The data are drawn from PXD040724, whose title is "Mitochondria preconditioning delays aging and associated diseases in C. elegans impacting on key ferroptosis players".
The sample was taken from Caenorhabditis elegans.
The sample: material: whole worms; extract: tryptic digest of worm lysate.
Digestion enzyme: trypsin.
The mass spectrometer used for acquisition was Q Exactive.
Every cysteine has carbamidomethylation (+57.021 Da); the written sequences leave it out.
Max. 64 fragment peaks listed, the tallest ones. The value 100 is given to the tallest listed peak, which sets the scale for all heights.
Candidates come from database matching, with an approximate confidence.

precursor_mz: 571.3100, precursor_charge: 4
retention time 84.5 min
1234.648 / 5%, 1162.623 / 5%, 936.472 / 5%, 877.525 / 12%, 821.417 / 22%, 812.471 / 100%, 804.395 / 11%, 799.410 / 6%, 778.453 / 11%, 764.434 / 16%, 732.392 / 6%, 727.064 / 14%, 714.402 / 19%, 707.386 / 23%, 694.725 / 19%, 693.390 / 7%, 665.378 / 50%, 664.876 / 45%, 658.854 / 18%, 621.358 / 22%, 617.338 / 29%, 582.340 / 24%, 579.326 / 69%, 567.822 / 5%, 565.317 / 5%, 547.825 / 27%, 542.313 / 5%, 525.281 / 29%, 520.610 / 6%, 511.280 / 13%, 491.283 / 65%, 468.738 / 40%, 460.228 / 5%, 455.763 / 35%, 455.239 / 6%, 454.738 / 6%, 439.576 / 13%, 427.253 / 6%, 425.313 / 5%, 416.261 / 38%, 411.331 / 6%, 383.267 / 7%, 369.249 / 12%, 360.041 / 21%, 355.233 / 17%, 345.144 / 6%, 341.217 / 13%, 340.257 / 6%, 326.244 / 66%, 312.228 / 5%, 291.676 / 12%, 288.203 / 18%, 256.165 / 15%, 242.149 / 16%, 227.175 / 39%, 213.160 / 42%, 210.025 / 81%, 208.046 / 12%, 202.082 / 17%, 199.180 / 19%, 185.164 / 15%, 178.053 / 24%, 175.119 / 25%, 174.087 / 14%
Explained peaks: 175.119 y1 +R; 582.340 y5; 291.676 y5(2+); 427.253 y8(2+) +VTA; 455.763 y9(2+) +G; 491.283 y10(2+) +A; 547.825 y11(2+) +I; 621.358 y12(2+) +F; 664.876 y13(2+) +S; 714.402 y14(2+) +V; 812.471 y16(2+) +PV; 202.082 b2 +NS; 565.317 y5-NH3; 174.087 a2; 242.149 int IAG; 341.217 int IAGV; 665.378 y13(2+)+i
Suggested sequence: NSGSNAKPVVSFIAGVTAPPGRR
Certainty: 0.90
Calculated mass: 2281.2291 Da | Precursor mass error: -8.0 ppm | Intensity explained: 37% | Bond coverage: 11 of 22 | Source protein: Succinate--CoA ligase [ADP/GDP-forming] subunit alpha, mitochondrial (sucl-2, O02642) | Location: 253-275